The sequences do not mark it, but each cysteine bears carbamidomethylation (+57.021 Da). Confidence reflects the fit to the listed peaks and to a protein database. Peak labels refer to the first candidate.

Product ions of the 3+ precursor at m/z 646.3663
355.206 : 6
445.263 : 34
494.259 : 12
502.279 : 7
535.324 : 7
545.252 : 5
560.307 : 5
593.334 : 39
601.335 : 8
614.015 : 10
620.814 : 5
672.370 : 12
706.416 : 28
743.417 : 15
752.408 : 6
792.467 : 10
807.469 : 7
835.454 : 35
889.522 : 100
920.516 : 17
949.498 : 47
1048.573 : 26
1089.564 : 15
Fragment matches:
* 535.324 = y5
* 792.467 = y7 +EK
* 889.522 = y8 +P
* 445.263 = y8(2+)
* 807.469 = y15(2+)
* 920.516 = y17(2+) +PE
* 614.015 = y17(3+)
* 494.259 = b5
* 593.334 = b6 +V
* 706.416 = b7 +I
* 835.454 = b8 +E
* 949.498 = b9 +N
* 1048.573 = b10 +V
* 601.335 = int. PEKFV
* 672.370 = int. PEKFVA
Best candidate: PPEGIVIENVPEKFVAAK (confidence 99%)
PTMs: none | Chemical formula: C90H145N21O26 | Theoretical neutral mass: 1936.0670 Da | Precursor error: +5.2 ppm | Intensity explained: 86% | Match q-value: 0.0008 | Neutral mass: 1936.077 Da

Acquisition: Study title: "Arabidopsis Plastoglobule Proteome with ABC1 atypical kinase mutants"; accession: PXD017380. Material from Arabidopsis thaliana was analysed. The sample: strain: Col-0; time: 2.5 weeks growth; medium: soil, 16 hour photoperiod. Digestion of the proteins employed trypsin. The measurements were made on Q Exactive.